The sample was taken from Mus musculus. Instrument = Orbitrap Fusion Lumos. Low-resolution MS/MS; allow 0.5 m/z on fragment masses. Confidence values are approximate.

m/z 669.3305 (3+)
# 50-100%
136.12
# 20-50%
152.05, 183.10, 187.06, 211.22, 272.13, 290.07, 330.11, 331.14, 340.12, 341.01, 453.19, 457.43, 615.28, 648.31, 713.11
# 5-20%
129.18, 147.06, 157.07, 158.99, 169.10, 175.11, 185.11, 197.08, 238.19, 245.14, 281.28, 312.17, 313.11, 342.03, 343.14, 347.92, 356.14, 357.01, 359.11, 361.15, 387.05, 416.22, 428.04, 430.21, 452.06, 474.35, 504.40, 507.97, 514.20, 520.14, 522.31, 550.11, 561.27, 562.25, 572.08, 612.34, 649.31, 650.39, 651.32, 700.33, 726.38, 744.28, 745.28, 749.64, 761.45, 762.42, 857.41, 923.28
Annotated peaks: y1 or a2 147.06, b2 175.11, b3-18 272.13, b3 290.07, y3-18 313.11, y3 331.14, y6-98 514.20, y6 612.34, y7-98 615.28, y7 713.11, b14(2+) 726.38, y8-98 744.28, y9-98 857.41
First choice: SSDVPLPLELLETGGS[+79.9663]PSK (98%)
Mods: phosphorylation on S16
Precursor mass error: +2.0 ppm
Share of listed intensity explained: 23%
Protein: Serine/threonine-protein kinase Nek1 (Nek1, P51954)
Residues: 603-621
Taxon: Mus musculus
Measured neutral mass: 2004.970 Da
Residues whose order the peaks leave open: V4-E12, G15-S16, P17-K19